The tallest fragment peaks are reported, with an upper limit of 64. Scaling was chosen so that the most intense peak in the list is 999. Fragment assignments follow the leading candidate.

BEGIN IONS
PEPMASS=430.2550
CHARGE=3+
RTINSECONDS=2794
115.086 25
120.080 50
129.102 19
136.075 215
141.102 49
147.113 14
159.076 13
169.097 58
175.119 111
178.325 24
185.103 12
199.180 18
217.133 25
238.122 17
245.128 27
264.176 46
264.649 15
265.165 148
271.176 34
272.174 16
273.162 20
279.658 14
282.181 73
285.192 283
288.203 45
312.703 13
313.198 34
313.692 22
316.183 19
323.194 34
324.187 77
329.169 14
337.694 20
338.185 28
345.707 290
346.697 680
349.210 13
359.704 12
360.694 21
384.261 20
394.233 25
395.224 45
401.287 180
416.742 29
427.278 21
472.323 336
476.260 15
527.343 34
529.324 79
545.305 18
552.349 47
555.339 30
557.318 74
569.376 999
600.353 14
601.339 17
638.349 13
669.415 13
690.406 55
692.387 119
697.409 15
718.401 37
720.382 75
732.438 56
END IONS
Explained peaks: 175.119: y1 +R, 288.203: y2 +I, 401.287: y3 +L, 472.323: y4 +A, 569.376: y5 +P, 285.192: y5 2+, 732.438: y6 +Y, 185.103: b1 +[Formyl]-R, 313.198: b2 +K, 557.318: b4 +PF, 720.382: b5 +Y, 360.694: b5 2+, 271.176: y2-NH3, 384.261: y3-NH3, 552.349: y5-NH3, 529.324: a4, 692.387: a5, 141.102: internal PA-CO, 169.097: internal PA, 217.133: internal PF-CO, 245.128: internal PF, 282.181: internal PAL, 120.080: immonium F, 136.075: immonium Y
Peptide candidates:
1) [Formyl]-RKPFYPALIR (prob. 0.80)

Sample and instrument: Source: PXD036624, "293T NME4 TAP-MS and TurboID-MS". The origin of the sample is Homo sapiens. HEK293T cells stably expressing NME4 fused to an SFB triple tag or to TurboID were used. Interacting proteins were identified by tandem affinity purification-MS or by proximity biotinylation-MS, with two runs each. The sample: strain: HEK293T; material: cells; treatment: bait: NME4. Proteins were digested with trypsin. The fragmentation method was HCD, and the measurements were made on Q Exactive HF.